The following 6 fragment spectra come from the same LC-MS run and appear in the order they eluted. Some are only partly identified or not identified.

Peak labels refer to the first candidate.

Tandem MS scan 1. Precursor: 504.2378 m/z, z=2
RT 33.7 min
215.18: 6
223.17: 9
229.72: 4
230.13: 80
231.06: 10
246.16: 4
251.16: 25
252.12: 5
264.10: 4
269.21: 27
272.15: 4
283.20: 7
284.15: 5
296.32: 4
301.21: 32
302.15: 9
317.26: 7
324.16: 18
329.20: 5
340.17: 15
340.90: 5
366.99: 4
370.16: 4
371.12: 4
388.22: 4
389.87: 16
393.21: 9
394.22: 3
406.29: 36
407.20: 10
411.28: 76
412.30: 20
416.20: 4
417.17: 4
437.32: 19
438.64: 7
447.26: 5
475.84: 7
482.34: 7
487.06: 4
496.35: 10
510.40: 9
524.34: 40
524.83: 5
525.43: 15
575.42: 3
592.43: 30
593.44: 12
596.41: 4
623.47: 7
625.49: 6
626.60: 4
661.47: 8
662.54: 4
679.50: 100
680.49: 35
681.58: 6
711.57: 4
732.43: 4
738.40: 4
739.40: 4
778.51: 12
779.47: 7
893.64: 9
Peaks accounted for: 269.21 = y2, 406.29 = y3, 592.43 = y4, 679.50 = y5, 340.17 = y5++, 778.51 = y6, 389.87 = y6++, 893.64 = y7, 447.26 = y7++, 475.84 = y8++, 230.13 = b3, 329.20 = b4, 416.20 = b5, 251.16 = y2-H2O, 661.47 = y5-H2O, 407.20 = y3 isotope, 593.44 = y4 isotope, 662.54 = y5-H2O isotope, 680.49 = y5 isotope, 779.47 = y6 isotope
Proposed sequence: GGDVSWHIH, probability 0.99
Share of listed intensity explained: 51% | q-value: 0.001

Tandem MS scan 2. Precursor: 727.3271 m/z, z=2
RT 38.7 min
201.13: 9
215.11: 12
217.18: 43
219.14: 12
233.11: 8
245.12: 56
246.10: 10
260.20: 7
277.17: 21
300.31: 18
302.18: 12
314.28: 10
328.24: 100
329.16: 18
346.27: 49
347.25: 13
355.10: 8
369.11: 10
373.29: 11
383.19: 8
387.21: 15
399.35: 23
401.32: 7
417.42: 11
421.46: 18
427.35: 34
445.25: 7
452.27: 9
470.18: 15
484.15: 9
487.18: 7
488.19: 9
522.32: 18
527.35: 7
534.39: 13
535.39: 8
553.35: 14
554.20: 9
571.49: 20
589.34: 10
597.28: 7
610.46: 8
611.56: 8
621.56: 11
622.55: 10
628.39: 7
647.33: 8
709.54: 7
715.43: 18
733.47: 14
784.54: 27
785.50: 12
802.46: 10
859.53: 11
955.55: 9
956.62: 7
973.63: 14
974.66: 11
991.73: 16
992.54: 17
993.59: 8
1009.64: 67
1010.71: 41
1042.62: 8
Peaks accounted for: 277.17 = y3, 421.46 = y5, 522.32 = y6, 1009.64 = y11, 245.12 = b2, 346.27 = b3, 445.25 = b4, 260.20 = y3-NH3, 992.54 = y11-NH3, 328.24 = b3-H2O, 427.35 = b4-H2O, 217.18 = a2, 417.42 = a4, 993.59 = y11-NH3 isotope, 1010.71 = y11 isotope
Proposed sequence: LMTVPSDSTTGSSGN, probability 0.45; else something unlisted, probability 0.55

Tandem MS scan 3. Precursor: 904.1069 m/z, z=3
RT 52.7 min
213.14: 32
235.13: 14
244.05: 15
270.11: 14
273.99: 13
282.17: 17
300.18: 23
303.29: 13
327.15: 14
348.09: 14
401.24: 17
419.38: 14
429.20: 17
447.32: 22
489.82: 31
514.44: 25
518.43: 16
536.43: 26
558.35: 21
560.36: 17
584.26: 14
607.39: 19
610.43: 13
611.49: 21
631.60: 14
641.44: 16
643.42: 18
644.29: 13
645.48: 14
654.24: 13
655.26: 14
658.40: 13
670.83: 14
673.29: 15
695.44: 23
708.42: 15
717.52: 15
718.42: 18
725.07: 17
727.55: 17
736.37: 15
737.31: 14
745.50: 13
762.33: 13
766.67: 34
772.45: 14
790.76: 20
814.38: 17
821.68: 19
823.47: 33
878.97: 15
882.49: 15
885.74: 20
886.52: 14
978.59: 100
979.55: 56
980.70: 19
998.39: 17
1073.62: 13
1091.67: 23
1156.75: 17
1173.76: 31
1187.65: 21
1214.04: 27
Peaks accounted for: 558.35 = y5, 695.44 = y6, 766.67 = y7, 978.59 = y9, 489.82 = y9++, 1091.67 = y10, 213.14 = b2, 300.18 = b3, 447.32 = b4, 560.36 = b5, 631.60 = b6, 1156.75 = b11, 717.52 = b14++, 823.47 = b24+++, 1073.62 = y10-H2O, 979.55 = y9 isotope
Proposed sequence: VLSFIAKPDNAGYGSVIPDAHDAESH, probability 0.99
Share of listed intensity explained: 37% | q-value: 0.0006

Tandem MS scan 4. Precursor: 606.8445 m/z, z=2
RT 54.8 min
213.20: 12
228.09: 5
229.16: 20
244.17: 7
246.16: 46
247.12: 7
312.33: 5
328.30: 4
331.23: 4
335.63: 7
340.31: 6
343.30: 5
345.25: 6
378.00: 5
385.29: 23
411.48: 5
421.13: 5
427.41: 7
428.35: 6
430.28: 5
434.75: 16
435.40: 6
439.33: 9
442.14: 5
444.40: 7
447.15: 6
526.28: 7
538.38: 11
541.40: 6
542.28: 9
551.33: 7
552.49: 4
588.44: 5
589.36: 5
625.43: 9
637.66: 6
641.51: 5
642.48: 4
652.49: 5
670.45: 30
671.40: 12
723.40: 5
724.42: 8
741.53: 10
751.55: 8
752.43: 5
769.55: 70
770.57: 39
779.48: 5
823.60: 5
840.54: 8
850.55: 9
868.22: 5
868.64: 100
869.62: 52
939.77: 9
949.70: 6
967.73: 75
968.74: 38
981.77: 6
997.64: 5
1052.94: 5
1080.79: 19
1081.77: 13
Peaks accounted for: 246.16 = y2, 345.25 = y3, 444.40 = y4, 244.17 = b2, 331.23 = b3, 428.35 = b4, 541.40 = b5, 670.45 = b6, 769.55 = b7, 385.29 = b7++, 868.64 = b8, 967.73 = b9, 1080.79 = b10, 229.16 = y2-NH3, 328.30 = y3-NH3, 427.41 = y4-NH3, 652.49 = b6-H2O, 751.55 = b7-H2O, 850.55 = b8-H2O, 949.70 = b9-H2O, 741.53 = a7, 671.40 = b6 isotope, 770.57 = b7 isotope, 869.62 = b8 isotope, 968.74 = b9 isotope, 1081.77 = b10 isotope
Proposed sequence: KDSPLEVVVLN, probability 0.99
Share of listed intensity explained: 72% | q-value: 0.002

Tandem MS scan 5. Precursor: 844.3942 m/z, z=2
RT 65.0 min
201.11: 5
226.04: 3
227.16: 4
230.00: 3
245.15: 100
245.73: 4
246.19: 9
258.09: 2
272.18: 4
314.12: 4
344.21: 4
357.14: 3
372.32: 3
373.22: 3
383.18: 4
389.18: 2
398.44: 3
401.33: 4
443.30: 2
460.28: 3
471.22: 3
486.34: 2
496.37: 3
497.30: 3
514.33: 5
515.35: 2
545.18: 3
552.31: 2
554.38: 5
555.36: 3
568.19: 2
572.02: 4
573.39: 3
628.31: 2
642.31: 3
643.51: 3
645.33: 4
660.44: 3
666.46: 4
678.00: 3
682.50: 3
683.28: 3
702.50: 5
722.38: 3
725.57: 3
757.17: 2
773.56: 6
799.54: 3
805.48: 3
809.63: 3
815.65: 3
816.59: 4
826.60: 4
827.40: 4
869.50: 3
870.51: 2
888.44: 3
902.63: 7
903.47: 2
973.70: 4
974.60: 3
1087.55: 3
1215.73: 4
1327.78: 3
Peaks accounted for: 245.15 = y2, 344.21 = y3, 201.11 = b2, 272.18 = b3, 401.33 = b4, 514.33 = b5, 645.33 = b6, 773.56 = b7, 902.63 = b8, 973.70 = b9, 1087.55 = b10, 1215.73 = b11, 227.16 = y2-H2O, 383.18 = b4-H2O, 496.37 = b5-H2O, 486.34 = a5, 515.35 = b5 isotope, 903.47 = b8 isotope, 974.60 = b9 isotope
Proposed sequence: SLAELMQEANQEVPE, probability 0.99
Share of listed intensity explained: 55% | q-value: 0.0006

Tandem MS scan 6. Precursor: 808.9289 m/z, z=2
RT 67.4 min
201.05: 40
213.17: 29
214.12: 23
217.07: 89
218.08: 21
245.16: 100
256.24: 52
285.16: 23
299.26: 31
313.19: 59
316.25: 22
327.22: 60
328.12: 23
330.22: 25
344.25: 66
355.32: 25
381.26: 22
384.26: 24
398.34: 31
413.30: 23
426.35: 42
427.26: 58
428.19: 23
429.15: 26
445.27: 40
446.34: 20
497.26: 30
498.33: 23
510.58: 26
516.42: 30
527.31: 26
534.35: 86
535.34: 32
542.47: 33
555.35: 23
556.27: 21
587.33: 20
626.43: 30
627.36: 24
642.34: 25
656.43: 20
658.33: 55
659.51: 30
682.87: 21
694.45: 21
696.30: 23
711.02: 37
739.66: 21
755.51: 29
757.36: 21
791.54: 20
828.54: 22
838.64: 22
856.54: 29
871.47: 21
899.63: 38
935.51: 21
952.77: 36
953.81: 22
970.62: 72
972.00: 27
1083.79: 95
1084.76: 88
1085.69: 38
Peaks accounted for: 534.35 = y5, 256.24 = b3, 327.22 = b4, 426.35 = b5, 497.26 = b6, 626.43 = b7, 755.51 = b8, 856.54 = b9, 970.62 = b10, 1083.79 = b11, 299.26 = a4, 398.34 = a5, 828.54 = a9, 535.34 = y5 isotope
Proposed sequence: IAAAVAEETNLPFVTA, probability 0.99
Share of listed intensity explained: 28% | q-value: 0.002

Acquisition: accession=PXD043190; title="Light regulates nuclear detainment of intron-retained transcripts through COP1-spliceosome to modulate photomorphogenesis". The sample material stems from Arabidopsis thaliana. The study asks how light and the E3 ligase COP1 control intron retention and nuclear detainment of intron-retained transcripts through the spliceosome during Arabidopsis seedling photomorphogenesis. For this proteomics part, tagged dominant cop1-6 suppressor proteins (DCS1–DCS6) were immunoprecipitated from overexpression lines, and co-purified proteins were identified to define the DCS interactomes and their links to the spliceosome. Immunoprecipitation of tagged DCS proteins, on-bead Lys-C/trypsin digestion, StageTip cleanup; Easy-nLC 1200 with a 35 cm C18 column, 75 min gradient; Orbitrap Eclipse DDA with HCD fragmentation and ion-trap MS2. Sample details: genotype: DCS4 overexpression (Flag tag); treatment: immunoprecipitation bait DCS4 (Flag tag). Proteins were subjected to digestion with trypsin. Ions fragmented via HCD. MS2 resolution: low (0.5 m/z tolerance).